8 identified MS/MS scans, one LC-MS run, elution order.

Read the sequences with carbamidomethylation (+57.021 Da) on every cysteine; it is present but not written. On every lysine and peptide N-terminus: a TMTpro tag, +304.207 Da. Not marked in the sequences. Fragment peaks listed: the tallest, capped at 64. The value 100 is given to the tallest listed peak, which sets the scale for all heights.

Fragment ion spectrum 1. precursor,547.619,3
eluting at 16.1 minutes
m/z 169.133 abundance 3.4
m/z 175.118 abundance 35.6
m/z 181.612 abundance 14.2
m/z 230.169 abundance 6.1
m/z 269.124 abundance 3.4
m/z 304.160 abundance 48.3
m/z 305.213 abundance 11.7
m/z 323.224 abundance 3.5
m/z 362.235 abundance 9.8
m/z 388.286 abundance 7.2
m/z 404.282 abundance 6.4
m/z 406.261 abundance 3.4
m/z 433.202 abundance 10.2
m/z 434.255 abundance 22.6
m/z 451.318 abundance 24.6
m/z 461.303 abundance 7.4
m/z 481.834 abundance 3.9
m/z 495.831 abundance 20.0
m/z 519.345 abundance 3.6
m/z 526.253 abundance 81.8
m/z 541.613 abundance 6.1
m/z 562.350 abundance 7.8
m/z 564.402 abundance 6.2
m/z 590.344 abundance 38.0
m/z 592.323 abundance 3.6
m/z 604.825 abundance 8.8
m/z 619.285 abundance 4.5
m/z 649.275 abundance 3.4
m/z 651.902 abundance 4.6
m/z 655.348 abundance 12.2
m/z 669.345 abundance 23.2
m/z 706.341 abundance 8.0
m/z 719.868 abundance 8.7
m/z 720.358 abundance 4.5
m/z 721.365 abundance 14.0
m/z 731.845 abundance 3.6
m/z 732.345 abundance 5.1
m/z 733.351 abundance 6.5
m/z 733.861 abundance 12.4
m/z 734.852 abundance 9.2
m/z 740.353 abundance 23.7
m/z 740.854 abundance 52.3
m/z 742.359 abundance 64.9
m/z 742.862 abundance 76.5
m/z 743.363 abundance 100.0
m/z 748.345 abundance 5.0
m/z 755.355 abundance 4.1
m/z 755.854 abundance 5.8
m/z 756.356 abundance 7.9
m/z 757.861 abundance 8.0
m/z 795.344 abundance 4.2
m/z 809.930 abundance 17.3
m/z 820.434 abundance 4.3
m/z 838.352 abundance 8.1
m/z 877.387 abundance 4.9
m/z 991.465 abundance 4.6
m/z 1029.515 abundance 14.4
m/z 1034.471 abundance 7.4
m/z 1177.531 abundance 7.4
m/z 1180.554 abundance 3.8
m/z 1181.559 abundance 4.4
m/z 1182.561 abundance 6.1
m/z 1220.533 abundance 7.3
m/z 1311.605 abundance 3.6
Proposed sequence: VGEPVALSEEER + a sodium ion in place of a proton (+21.982 Da) (site open) (prob. 90%)
Labelled peaks:
175.118: y1
304.160: y2
305.213: cleaved tag
404.282: b1
433.202: y3
461.303: b2
526.253: y9++
541.613: prec-H2O+++
562.350: a3
590.344: b3
619.285: y11++
838.352: y7-NH3
1034.471: y9-NH3
1220.533: y11-NH3

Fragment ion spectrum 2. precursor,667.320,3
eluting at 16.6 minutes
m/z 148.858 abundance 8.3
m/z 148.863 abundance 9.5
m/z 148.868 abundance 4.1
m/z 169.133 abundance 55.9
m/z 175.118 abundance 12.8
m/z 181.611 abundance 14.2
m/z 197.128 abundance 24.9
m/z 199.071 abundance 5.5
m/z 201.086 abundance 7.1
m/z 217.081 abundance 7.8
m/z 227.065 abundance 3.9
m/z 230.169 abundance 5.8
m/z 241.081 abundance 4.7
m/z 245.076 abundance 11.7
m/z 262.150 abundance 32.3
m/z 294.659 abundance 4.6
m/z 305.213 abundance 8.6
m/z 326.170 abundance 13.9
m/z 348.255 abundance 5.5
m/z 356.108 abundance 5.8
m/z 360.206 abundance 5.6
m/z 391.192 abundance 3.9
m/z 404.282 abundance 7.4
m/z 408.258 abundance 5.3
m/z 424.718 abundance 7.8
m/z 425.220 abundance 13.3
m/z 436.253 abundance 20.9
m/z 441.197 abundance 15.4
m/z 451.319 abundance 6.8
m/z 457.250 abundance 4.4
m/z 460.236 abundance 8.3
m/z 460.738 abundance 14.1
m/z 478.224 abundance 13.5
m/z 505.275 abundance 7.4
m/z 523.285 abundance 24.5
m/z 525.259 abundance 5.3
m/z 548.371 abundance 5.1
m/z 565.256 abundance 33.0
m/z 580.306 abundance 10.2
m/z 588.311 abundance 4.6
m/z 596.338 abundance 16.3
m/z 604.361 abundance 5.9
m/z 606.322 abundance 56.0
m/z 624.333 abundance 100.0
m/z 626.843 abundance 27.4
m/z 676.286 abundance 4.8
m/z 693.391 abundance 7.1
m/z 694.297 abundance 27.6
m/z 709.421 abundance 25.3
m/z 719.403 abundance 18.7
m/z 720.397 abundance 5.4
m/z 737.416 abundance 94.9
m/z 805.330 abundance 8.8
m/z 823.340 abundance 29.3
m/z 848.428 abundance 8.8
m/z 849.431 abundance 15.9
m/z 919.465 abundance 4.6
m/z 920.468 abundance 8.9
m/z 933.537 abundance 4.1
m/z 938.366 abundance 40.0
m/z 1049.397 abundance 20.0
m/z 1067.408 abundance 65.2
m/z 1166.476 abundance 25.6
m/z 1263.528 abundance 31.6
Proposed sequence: MSTLPVEDEESSESR (prob. 99%)
Labelled peaks:
169.133: int PV-CO
175.118: y1
197.128: int PV
199.071: int ES-H2O
217.081: int ES
227.065: int ED-H2O
245.076: int ED
262.150: y2
305.213: cleaved tag
326.170: int PVE
391.192: y3
408.258: a1
436.253: b1
441.197: int PVED
478.224: y4
505.275: b2-H2O
523.285: b2
565.256: y5
596.338: a3
606.322: b3-H2O
624.333: b3
676.286: y6-H2O
694.297: y6
709.421: a4
719.403: b4-H2O
737.416: b4
805.330: y7-H2O
823.340: y7
933.537: b6
938.366: y8
1049.397: y9-H2O
1067.408: y9
1166.476: y10
1263.528: y11

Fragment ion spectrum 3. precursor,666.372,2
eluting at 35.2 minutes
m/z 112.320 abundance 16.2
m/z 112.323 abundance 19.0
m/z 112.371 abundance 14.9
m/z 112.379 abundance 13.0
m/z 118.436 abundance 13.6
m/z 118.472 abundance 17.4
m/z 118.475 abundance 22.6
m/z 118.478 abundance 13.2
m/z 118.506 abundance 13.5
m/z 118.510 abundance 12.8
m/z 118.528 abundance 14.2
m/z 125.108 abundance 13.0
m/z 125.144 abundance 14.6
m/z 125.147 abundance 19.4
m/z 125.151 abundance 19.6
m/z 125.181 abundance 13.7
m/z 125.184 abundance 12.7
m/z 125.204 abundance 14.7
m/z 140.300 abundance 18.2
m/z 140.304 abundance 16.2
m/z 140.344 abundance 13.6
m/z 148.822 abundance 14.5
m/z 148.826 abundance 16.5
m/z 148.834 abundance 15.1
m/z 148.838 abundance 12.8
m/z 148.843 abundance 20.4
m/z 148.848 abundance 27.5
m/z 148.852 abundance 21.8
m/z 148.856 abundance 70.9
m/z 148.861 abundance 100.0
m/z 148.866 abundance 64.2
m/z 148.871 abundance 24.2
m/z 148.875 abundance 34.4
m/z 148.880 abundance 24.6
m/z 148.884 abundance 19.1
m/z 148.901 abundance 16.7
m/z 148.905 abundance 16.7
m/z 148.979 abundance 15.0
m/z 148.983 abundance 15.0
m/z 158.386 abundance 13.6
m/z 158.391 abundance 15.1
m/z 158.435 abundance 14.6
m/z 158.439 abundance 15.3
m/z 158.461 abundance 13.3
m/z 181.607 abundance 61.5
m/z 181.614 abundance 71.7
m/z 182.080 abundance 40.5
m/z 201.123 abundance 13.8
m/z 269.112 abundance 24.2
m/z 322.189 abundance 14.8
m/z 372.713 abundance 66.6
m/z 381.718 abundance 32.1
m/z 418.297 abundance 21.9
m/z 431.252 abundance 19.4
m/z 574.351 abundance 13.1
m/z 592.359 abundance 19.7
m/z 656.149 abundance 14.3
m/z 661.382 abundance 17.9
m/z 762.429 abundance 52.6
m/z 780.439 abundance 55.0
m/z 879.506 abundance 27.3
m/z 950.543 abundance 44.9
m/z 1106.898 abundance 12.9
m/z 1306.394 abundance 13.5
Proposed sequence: LSSSTVAISY (prob. 99%)
Labelled peaks:
182.080: y1
269.112: y2
418.297: b1
574.351: b3-H2O
592.359: b3
661.382: b4-H2O
762.429: b5-H2O
780.439: b5
879.506: b6
950.543: b7

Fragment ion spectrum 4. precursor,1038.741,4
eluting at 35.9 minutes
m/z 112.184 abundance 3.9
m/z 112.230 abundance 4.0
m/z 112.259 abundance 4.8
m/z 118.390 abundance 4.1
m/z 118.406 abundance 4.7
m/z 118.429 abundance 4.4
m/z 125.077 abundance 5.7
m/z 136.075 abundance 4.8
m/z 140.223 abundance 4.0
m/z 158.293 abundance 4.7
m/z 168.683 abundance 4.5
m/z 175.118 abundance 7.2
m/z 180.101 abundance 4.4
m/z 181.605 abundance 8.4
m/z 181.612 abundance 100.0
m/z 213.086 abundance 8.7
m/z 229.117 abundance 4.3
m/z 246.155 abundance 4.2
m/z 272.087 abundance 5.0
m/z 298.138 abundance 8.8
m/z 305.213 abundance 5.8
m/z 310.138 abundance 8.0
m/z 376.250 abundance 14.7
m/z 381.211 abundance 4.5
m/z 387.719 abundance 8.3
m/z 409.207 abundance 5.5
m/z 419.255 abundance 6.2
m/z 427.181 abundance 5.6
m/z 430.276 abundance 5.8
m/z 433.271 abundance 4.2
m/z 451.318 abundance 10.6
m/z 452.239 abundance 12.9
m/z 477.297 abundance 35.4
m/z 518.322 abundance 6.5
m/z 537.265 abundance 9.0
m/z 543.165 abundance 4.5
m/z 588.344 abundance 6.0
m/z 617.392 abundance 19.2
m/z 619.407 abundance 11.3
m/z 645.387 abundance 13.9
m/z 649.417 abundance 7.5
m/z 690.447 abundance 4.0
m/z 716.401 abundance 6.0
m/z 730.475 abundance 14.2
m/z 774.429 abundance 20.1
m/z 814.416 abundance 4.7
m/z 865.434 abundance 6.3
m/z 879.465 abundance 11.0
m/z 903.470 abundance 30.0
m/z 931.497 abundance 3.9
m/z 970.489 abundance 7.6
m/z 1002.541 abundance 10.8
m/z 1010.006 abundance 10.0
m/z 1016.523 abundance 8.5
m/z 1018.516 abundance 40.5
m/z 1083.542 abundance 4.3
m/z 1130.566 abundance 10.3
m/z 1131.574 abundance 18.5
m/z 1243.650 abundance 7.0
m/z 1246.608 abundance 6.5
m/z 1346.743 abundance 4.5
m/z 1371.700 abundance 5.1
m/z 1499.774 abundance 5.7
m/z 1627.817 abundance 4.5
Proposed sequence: ATPAEEVEDSNDSSYSEPPDVQQQLNHYQSAALAR at M+1 (prob. 98%)
Labelled peaks:
136.075: immonium Y
175.118: y1
213.086: int PD
229.117: int EV
246.155: y2
298.138: int PAE
305.213: cleaved tag
310.138: int PPD
376.250: b1
409.207: int PPDV
427.181: int PAEE
430.276: y4
477.297: b2
537.265: int PPDVQ
588.344: y6
617.392: a4
645.387: b4
716.401: y7
774.429: b5
814.416: y14++
879.465: y8
903.470: b6
1002.541: b7
1010.006: y18-NH3++
1016.523: y9
1018.516: y18++
1130.566: y10
1131.574: b8
1243.650: y11
1246.608: b9
1371.700: y12
1499.774: y13
1627.817: y14

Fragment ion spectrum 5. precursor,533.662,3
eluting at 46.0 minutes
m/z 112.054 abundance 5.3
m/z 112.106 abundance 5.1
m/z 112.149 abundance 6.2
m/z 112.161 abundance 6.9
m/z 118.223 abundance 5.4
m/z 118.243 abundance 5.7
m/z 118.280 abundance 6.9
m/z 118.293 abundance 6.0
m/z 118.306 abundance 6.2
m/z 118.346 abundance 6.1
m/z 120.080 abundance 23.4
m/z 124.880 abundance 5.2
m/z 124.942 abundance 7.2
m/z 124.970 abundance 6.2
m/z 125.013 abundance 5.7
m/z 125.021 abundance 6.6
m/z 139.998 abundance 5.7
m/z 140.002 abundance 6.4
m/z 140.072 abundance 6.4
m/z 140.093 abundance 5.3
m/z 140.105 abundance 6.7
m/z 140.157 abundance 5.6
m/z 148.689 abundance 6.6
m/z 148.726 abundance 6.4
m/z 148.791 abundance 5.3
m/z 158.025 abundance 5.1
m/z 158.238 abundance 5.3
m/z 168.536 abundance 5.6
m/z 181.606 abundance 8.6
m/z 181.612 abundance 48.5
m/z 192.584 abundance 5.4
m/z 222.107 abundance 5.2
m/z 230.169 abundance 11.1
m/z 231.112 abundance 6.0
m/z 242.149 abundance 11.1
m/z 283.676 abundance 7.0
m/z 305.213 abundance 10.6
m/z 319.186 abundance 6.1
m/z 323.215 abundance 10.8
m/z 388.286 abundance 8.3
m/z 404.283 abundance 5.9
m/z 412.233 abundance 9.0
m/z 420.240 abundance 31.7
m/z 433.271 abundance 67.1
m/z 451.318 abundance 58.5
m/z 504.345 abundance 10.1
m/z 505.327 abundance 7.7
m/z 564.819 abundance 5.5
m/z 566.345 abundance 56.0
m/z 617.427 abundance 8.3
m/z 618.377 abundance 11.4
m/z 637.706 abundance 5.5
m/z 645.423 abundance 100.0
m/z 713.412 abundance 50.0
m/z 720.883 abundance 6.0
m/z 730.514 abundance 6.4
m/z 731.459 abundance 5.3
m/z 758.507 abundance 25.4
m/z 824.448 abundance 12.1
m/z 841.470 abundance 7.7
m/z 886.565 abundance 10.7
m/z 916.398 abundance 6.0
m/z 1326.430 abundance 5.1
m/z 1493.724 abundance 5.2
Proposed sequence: QVLLQFDK (prob. 99%)
Labelled peaks:
120.080: immonium F
242.149: int LQ
283.676: y2++
305.213: cleaved tag
412.233: y4-H2O++
433.271: b1
451.318: y1
504.345: a2
566.345: y2
617.427: a3
645.423: b3
713.412: y3
730.514: a4
758.507: b4
824.448: y4-NH3
841.470: y4
886.565: b5

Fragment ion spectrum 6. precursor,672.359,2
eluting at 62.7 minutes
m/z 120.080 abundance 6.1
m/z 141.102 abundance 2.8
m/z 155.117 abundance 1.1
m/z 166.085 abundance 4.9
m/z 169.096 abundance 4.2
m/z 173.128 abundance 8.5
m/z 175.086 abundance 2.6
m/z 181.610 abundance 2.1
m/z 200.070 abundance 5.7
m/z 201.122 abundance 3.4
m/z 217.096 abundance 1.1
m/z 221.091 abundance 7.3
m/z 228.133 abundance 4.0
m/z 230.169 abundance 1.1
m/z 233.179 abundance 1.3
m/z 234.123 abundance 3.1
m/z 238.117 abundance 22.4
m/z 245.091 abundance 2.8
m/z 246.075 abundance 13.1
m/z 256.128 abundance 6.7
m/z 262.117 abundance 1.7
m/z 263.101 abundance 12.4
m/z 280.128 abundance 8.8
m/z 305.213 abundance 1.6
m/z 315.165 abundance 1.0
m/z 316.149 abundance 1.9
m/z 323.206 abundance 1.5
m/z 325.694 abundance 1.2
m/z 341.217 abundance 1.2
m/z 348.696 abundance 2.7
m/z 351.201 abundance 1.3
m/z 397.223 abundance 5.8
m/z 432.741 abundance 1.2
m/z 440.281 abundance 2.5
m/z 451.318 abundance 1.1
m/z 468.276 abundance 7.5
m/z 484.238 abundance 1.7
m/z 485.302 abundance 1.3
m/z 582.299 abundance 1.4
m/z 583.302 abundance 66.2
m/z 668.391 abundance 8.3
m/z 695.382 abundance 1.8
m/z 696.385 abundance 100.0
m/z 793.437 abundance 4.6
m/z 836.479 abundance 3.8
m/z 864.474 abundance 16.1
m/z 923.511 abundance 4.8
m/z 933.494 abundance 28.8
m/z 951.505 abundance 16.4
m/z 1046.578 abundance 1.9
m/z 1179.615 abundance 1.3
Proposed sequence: YDLPASINF (prob. 99%)
Labelled peaks:
120.080: immonium F
141.102: int PA-CO
166.085: y1
169.096: int PA
173.128: int SI-CO
201.122: int SI
228.133: int IN
238.117: int PAS-H2O
256.128: int PAS
262.117: y2-H2O
263.101: y2-NH3
280.128: y2
305.213: cleaved tag
315.165: int SIN
440.281: a1
468.276: b1
583.302: b2
668.391: a3
696.385: b3
793.437: b4
836.479: a5
864.474: b5
923.511: a6
933.494: b6-H2O
951.505: b6
1046.578: b7-H2O

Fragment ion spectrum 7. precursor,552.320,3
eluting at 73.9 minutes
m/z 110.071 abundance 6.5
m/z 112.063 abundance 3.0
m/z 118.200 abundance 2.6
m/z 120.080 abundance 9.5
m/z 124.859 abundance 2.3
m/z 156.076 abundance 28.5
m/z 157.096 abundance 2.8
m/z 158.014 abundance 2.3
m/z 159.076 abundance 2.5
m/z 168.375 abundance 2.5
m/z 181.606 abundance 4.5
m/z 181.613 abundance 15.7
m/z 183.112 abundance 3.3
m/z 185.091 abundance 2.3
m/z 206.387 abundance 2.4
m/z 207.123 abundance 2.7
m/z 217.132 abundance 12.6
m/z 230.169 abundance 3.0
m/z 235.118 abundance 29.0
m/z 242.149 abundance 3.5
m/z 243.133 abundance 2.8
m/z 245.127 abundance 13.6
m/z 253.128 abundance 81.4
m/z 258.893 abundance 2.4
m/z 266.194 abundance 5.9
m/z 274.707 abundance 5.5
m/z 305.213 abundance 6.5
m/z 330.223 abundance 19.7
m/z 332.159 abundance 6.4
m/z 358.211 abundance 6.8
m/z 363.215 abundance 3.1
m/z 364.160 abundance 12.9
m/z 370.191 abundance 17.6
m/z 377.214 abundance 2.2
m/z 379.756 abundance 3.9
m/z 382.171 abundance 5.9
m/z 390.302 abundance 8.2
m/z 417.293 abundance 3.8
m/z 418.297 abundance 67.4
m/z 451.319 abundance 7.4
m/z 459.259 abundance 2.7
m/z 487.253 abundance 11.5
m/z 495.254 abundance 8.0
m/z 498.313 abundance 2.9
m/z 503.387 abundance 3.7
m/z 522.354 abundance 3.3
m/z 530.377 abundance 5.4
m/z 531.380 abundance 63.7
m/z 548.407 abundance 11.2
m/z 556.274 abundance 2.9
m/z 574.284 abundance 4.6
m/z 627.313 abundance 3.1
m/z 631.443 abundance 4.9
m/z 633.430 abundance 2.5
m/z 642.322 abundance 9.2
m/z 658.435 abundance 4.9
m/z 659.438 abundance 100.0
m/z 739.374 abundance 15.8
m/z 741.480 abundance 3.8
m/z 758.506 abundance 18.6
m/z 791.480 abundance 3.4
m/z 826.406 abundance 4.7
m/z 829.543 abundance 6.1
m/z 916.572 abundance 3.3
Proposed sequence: LLQVASPFLEPH (prob. 99%)
Labelled peaks:
110.071: immonium H
120.080: immonium F
156.076: y1
157.096: int SP-CO
159.076: int AS
185.091: int SP
217.132: int PF-CO
235.118: y2-H2O
242.149: int LQ
243.133: int LE
245.127: int PF
253.128: y2
305.213: cleaved tag
332.159: int SPF
358.211: int PFL
364.160: y3-H2O
370.191: y6++
382.171: y3
390.302: a1
418.297: b1
487.253: int PFLE
495.254: y4
503.387: a2
531.380: b2
631.443: a3
642.322: y5
659.438: b3
739.374: y6
741.480: b4-NH3
758.506: b4
826.406: y7
829.543: b5
916.572: b6

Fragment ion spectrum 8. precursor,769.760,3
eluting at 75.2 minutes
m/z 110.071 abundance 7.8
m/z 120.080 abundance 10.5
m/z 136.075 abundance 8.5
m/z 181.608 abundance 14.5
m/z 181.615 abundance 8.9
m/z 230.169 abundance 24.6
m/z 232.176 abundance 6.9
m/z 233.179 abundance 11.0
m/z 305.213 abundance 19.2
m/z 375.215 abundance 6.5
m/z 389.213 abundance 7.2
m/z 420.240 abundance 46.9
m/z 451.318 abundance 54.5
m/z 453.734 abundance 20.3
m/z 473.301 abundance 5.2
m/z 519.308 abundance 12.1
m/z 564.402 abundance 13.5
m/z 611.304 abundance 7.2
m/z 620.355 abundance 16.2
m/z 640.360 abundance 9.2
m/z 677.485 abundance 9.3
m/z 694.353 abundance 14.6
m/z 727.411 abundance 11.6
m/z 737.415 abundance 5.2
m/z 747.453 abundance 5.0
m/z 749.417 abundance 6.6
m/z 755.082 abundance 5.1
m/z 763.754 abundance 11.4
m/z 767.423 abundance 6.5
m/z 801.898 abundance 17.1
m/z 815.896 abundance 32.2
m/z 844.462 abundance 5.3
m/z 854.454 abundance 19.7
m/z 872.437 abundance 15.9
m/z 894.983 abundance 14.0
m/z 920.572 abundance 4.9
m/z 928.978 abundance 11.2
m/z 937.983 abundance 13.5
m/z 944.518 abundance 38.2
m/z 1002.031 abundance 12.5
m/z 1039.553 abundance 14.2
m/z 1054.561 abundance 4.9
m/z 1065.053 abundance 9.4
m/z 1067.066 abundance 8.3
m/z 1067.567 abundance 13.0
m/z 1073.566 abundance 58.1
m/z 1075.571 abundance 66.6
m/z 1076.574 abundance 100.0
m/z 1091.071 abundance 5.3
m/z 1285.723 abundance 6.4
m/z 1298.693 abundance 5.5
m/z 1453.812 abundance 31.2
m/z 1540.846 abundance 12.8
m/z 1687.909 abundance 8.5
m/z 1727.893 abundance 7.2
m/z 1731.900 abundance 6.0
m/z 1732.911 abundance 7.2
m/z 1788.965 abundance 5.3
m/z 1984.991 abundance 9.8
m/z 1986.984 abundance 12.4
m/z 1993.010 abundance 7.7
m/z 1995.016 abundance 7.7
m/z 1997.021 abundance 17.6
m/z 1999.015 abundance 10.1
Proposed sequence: DVTFSPATIENELIK plus a sodium ion in place of a proton (+21.982 Da), site not determined (prob. 90%)
Labelled peaks:
120.080: immonium F
305.213: cleaved tag
420.240: b1
451.318: y1
519.308: b2
564.402: y2
620.355: b3
677.485: y3
727.411: y10++
749.417: b4-H2O
763.754: prec-H2O+++
767.423: b4
844.462: y12++
854.454: b5
894.983: y13++
920.572: y5
944.518: y14++
1054.561: y6-NH3
1285.723: y8
1453.812: y10
1540.846: y11
1687.909: y12
1788.965: y13

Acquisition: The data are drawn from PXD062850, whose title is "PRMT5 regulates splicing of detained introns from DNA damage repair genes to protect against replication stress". Derived from Homo sapiens. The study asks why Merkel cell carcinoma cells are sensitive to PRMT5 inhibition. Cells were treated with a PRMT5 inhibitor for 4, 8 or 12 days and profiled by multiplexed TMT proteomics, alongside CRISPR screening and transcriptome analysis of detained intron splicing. Experimental condition: material: Merkel cell carcinoma cells. Protease used: trypsin. Instrument = Orbitrap Eclipse; fragmentation = HCD.